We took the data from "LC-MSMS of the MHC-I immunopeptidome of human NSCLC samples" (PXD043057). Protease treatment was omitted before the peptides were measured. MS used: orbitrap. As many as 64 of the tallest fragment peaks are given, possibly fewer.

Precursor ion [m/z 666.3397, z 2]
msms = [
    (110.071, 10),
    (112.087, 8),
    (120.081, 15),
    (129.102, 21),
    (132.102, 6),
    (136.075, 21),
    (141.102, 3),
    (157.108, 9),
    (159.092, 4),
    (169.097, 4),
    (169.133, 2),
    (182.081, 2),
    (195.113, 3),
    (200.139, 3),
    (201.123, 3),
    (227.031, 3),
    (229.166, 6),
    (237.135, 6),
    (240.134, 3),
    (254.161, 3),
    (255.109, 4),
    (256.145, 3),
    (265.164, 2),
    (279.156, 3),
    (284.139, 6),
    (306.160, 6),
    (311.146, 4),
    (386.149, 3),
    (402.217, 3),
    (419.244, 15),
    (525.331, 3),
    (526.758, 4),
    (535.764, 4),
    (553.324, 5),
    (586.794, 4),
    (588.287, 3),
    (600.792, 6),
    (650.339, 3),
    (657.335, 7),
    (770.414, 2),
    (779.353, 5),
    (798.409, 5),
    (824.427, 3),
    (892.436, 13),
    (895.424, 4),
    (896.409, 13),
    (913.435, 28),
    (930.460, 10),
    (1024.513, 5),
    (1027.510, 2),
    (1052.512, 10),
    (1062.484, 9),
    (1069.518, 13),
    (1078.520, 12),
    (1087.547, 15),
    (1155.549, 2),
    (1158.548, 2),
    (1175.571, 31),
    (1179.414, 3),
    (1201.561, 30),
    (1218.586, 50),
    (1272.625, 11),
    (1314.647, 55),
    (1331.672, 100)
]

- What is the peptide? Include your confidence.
  RPWLNMDRML
Estimated confidence: secure

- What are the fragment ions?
  1331.67 prec
1175.57 y9
913.44 b7
419.24 y3
896.41 b7-17
892.44 y7
1078.52 y8
1052.51 b8-17
112.09 R-17 immonium
657.34 prec-18^2
132.10 y1
600.79 b9^2
237.14 b2-17
779.35 y6
798.41 b6
553.32 b4
526.76 b8-17^2
159.09 W immonium
895.42 b7-18
254.16 b2
650.34 b5-17
525.33 a4
402.22 y3-17
588.29 y9^2
770.41 a6
1158.55 y9-17